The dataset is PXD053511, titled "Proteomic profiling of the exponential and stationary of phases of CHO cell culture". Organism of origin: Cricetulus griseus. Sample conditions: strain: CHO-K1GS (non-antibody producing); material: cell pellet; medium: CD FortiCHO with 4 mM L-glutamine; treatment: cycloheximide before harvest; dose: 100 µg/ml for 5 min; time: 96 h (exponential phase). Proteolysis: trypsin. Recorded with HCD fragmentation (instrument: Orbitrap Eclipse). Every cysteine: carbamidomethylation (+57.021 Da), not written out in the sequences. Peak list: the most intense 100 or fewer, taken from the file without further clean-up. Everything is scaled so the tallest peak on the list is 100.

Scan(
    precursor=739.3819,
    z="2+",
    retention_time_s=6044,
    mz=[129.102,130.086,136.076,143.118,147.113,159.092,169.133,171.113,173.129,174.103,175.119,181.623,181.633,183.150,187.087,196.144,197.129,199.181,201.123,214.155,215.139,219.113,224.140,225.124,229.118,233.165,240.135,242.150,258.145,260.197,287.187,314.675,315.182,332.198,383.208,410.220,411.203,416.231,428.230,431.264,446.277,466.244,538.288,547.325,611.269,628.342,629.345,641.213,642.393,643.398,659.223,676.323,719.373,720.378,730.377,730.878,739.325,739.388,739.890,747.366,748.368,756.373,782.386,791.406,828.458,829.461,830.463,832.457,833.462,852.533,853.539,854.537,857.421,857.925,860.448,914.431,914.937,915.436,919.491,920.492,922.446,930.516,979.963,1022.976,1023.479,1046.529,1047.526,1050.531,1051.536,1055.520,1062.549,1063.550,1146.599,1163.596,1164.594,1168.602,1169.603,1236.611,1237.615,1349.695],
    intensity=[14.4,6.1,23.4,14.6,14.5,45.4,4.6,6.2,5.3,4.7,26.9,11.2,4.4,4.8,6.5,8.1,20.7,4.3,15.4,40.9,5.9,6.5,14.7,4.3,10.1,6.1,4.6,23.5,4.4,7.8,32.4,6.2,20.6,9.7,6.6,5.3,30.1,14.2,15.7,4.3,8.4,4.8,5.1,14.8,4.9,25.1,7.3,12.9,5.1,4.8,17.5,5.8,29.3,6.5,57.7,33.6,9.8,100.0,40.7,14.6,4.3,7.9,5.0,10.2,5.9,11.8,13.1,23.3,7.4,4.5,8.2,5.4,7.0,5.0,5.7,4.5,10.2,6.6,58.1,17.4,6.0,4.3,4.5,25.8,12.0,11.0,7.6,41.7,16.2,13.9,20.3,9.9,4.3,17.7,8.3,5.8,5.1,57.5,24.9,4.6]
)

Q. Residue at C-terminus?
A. Lysine (K).

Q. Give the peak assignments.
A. [(147.113, "y1 +K"), (260.197, "y2 +L"), (446.277, "y3 +W"), (547.325, "y4 +T"), (719.373, "y6 +GD"), (832.457, "y7 +L"), (919.491, "y8 +S"), (1050.531, "y9 +M"), (1236.611, "y10 +W"), (1349.695, "y11 +L"), (242.150, "b2 +QL"), (428.230, "b3 +W"), (129.102, "y1-H2O"), (130.086, "y1-NH3"), (224.140, "b2-H2O"), (225.124, "b2-NH3"), (410.220, "b3-H2O"), (411.203, "b3-NH3"), (214.155, "a2"), (730.377, "p-H2O++"), (143.118, "int. LG-CO"), (171.113, "int. LG"), (173.129, "int. SL-CO"), (201.123, "int. SL"), (240.135, "int. SLG-H2O"), (258.145, "int. SLG"), (159.092, "W immonium"), (720.378, "y6 M+1"), (730.878, "p-H2O++ M+1"), (833.462, "y7 M+1"), (920.492, "y8 M+1"), (1051.536, "y9 M+1"), (1237.615, "y10 M+1")]

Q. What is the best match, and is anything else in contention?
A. QLWMSLGDTWLK
ID confidence: very high, 99%
Alternative assignments: none in contention

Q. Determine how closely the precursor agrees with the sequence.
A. The expected m/z is 739.3790, making the error +3.9 ppm.

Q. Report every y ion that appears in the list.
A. y1, y2, y3, y4, y6, y7, y8, y9, y10 and y11.

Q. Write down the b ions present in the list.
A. b2 and b3.